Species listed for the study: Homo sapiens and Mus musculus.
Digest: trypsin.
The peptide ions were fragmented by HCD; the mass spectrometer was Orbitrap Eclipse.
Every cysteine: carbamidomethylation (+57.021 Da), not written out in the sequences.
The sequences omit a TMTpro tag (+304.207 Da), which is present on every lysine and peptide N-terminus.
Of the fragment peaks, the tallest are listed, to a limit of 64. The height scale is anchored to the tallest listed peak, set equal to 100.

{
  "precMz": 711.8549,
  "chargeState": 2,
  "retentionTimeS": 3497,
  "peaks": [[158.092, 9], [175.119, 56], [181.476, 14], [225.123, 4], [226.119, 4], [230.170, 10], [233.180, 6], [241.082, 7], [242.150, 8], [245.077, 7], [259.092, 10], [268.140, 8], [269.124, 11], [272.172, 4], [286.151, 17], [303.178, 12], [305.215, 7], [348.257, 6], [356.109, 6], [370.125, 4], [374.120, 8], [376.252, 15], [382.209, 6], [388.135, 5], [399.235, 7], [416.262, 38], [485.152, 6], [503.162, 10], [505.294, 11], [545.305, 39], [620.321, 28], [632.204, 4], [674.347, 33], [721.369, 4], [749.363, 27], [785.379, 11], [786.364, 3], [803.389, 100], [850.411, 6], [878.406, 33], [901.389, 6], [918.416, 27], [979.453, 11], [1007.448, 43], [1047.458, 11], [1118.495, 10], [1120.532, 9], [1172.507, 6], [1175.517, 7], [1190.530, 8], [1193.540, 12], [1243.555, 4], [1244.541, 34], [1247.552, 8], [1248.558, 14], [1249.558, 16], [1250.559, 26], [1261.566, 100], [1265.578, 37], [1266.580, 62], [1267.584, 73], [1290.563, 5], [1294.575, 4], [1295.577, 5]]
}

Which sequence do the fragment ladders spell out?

Converting the precursor at m/z 711.8549 (2+) to neutral mass gives 1421.695 Da.

Beginning at water plus a proton (19.018), read the y ions from the C-terminus:
y1 175.119: +156.101 = R
y2 303.178: +128.059 = Q
y3 416.262: +113.084 = L/I
y4 545.305: +129.043 = E
y5 674.347: +129.042 = E
y6 803.389: +129.042 = E
y7 918.416: +115.027 = D
y8 1047.458: +129.042 = E
From the end of the y ladder to the whole peptide (MH+): 375.24 = A with the terminal +304.21

From a start of one proton (1.007), the b ions read from the N-terminal end:
b1 376.252: +375.245 = A with the terminal +304.21
b2 505.294: +129.042 = E
b3 620.321: +115.027 = D
b4 749.363: +129.042 = E
b5 878.406: +129.043 = E
b6 1007.448: +129.042 = E
b7 1120.532: +113.084 = L/I
Whole peptide (MH+, less water) minus the last b ion: 284.16 = a mass that would fit Q + R

The match is AEDEEELQR (calculated mass 1421.696 Da). The mass differences alone cannot distinguish L from I.

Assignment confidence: 99%
Fragment annotation:
  158.092 y1-NH3
  175.119 y1
  241.082 internal-EE-H2O
  242.150 internal-LQ
  245.077 internal-ED
  259.092 internal-EE
  286.151 y2-NH3
  303.178 y2
  305.215 intact tag
  348.257 a1
  356.109 internal-EDE-H2O
  370.125 internal-EEE-H2O
  374.120 internal-EDE
  376.252 b1
  388.135 internal-EEE
  399.235 y3-NH3
  416.262 y3
  503.162 internal-EDEE
  505.294 b2
  545.305 y4
  620.321 b3
  674.347 y5
  721.369 a4
  749.363 b4
  785.379 y6-H2O
  786.364 y6-NH3
  803.389 y6
  850.411 a5
  878.406 b5
  901.389 y7-NH3
  918.416 y7
  979.453 a6
  1007.448 b6
  1047.458 y8
  1120.532 b7